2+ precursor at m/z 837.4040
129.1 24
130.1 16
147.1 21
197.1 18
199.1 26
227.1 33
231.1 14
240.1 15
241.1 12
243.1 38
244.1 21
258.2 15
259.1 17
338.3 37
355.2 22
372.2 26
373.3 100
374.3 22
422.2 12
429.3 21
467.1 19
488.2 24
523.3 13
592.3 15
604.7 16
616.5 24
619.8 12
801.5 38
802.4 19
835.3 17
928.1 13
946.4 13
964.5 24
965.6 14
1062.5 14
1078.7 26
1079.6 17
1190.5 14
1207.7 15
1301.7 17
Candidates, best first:
1. (-nh3)-QILEENYGQKDPEK (prob. 0.99)
Mods: ammonia loss on the N-terminus
Formula: C73H112N18O27
Calculated monoisotopic mass: 1672.7944 Da
Explained intensity: 55%
Species: Mus musculus
Neutral mass: 1672.793 Da
Residues the ladder does not order: Q1-L3, E5-N6, G8-Q9, P12-E13
Peak labels: {"129.1": "y1-H2O", "147.1": "y1", "197.1": "a2", "258.2": "y2-H2O", "259.1": "y2-NH3", "338.3": "b3", "355.2": "y3-H2O", "373.3": "y3", "374.3": "y3 isotope", "488.2": "y4", "604.7": "y10++", "616.5": "y5", "801.5": "y7", "802.4": "y7 isotope", "964.5": "y8", "965.6": "y8 isotope", "1190.5": "y10-NH3", "1207.7": "y10", "1301.7": "b11"}

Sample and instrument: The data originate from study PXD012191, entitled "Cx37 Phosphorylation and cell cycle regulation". Species: Mus musculus. Measurements were performed with Orbitrap Fusion Lumos as the instrument. Fragments were measured at unit resolution, so match them within 0.5 m/z.